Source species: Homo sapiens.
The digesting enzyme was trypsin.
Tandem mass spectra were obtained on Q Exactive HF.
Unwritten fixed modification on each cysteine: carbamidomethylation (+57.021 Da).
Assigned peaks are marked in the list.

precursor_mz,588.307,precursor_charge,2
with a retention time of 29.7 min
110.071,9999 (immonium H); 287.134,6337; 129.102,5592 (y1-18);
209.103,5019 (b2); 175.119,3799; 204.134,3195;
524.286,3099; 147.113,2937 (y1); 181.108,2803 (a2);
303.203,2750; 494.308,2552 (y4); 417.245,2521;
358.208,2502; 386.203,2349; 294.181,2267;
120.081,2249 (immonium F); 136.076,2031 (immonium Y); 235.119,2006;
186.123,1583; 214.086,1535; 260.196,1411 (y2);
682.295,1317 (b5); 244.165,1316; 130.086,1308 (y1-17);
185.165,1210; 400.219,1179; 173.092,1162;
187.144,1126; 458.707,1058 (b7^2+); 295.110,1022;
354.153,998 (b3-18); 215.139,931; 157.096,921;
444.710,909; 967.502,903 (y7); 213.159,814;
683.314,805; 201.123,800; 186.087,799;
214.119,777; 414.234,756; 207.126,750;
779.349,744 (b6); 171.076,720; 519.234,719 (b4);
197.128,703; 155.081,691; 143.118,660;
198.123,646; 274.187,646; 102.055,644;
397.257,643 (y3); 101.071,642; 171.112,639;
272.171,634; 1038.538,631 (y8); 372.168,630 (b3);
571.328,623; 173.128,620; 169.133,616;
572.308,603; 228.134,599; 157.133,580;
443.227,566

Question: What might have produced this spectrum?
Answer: HAYFYPHLK (secure, 99%)

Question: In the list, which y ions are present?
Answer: y1, y2, y3, y4, y7 and y8.